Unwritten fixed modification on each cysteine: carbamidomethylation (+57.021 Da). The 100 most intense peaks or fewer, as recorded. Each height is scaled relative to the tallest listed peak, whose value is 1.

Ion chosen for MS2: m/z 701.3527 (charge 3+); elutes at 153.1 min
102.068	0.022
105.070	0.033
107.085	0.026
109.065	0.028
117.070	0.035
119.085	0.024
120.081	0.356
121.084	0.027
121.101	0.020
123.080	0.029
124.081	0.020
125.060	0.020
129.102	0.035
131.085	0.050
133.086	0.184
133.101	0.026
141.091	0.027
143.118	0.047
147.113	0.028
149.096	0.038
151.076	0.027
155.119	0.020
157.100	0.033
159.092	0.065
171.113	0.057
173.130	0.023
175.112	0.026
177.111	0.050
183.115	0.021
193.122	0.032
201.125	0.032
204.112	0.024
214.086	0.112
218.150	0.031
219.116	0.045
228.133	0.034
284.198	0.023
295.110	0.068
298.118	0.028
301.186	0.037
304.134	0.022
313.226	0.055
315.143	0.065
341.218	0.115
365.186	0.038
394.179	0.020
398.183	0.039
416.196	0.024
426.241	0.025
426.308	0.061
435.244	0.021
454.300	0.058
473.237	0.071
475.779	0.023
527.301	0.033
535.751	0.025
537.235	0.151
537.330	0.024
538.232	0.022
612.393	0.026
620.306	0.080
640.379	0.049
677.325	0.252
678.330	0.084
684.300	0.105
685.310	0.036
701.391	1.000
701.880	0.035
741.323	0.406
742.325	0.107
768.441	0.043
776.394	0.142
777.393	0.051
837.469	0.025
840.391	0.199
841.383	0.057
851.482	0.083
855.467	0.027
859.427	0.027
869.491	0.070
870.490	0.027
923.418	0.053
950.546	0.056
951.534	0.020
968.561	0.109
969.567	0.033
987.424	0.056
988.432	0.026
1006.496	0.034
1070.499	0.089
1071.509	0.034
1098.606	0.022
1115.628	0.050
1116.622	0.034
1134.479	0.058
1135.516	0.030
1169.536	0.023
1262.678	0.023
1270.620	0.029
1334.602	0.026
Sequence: IGLGIWQTVFM[+15.9949]VGFGDM[+15.9949]AK - confident
Molecular formula: C97H148N22O26S2
Theoretical neutral mass: 2101.0377 Da
Mass error: -0.7 ppm
Explained intensity: 60%
Bond coverage: 16 of 18
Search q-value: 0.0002
Source protein: Citrate/oxoglutarate carrier protein (YHM2, Q04013)
Residues: 281-299
Measured neutral mass: 2101.036 Da
Residues whose order the peaks leave open: I1-G2, G15-D16
Assigned peaks:
ion	m/z
imm(F)	120.081
imm(F) isotope	121.084
y1-H2O	129.102
a2	143.118
y1	147.113
imm(W)	159.092
b2	171.113
y2-NH3	201.125
y2	218.150
GLG internal	228.133
b3	284.198
FM[+15.9949] internal	295.110
y3-CH4SO	301.186
M[+15.9949]VG internal	304.134
a4	313.226
WQ internal	315.143
b4	341.218
y3	365.186
VFM[+15.9949] internal	394.179
WQT-H2O internal	398.183
WQT internal	416.196
a5	426.308
b5	454.300
y5-CH4SO	473.237
y5	537.235
y6-CH4SO	620.306
b6	640.379
y7-CH4SO	677.325
y7-CH4SO isotope	678.330
y6	684.300
y7	741.323
y7 isotope	742.325
b7	768.441
y8-CH4SO	776.394
y8-CH4SO isotope	777.393
y8	840.391
b8-H2O	851.482
b8	869.491
b8 isotope	870.490
b9-H2O	950.546
b9-NH3	951.534
b9	968.561
b9 isotope	969.567
y9	987.424
y9 isotope	988.432
y10-CH4SO	1070.499
y10-CH4SO isotope	1071.509
b10-NH3	1098.606
b10	1115.628
y10	1134.479
b11	1262.678
y12-CH4SO	1270.620
y12	1334.602

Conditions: The sample was sourced from Saccharomyces cerevisiae. Conditions of this sample: material: mitochondria. Cleaved with trypsin. Spectra were acquired on Orbitrap Exploris 480.